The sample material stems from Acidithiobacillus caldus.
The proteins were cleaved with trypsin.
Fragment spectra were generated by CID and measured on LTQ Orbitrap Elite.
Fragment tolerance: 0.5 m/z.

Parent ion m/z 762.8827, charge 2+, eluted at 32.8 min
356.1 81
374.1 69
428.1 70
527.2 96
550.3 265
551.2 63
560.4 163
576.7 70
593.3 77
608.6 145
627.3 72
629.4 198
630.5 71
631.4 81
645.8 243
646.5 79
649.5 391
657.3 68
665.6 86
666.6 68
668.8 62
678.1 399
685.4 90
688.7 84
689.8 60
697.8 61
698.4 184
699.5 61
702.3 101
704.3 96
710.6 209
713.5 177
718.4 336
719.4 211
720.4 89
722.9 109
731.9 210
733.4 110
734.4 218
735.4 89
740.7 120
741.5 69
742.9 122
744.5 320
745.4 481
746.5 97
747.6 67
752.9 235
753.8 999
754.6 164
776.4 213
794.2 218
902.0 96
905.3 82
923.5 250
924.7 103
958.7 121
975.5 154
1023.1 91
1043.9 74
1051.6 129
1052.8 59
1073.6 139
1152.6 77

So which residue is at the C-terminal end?
R, that is, arginine.

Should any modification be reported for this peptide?
No.

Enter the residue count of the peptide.
Number of residues: 13.

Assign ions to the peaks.
y4 550.3
y7 +EED 923.5
y8 +K 1051.6
y9 +T 1152.6
y10++ +T 627.3
y11++ +T 678.1
b9 975.5
y6-H2O 776.4
y11-H2O++ 668.8
y12++ or b7-H2O 713.5
parent-H2O++ 753.8
y4 isotope 551.2
y7 isotope 924.7
y8 isotope 1052.8

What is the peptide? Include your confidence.
VATTTKEEDFVER
Estimated confidence: almost certain, 99%

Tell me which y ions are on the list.
y4, y7, y8, y9, y10 and y11.